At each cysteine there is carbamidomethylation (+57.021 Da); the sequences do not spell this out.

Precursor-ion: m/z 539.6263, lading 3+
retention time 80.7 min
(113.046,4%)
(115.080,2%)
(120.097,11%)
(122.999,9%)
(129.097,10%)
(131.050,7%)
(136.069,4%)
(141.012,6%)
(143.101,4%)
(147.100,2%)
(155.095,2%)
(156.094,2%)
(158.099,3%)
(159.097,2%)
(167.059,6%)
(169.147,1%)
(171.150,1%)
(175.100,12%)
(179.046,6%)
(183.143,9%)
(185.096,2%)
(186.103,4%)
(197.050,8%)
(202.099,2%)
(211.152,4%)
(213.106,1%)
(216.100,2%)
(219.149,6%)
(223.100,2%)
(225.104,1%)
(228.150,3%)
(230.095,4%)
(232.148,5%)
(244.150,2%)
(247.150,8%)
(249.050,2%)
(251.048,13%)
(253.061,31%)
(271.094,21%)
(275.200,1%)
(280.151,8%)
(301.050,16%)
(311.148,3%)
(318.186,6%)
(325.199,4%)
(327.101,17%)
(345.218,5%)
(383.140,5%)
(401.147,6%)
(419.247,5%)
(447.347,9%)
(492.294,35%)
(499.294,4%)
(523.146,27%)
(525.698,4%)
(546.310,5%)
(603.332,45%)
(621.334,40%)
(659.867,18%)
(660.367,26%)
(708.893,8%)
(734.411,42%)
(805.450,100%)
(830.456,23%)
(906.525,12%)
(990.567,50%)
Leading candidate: GGSPLNTGKALEFVAR, probability 0.99
Calculated monoisotopic mass: 1615.8682 Da
Precursor mass error: -6.9 ppm
Cleavages seen: 9 of 15
Source protein: Collagen alpha-3(VI) chain (COL6A3, P12111)
Location: 1510-1525
Taxon: Homo sapiens
Residues whose order the peaks leave open: G1-P4, G8-K9, V14-R16
Assigned peaks: y3 (345.218), y4 (492.294), y10++ (546.310), y11++ (603.332), y5 (621.334), y12++ (659.867), y12++ 13C (660.367), y6 (734.411), y7 (805.450), y9 (990.567)

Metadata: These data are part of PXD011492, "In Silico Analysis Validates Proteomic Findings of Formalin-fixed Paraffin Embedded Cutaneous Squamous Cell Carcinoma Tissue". The sample material stems from Homo sapiens. Digestion was done with trypsin. Instrument of acquisition: LTQ Orbitrap.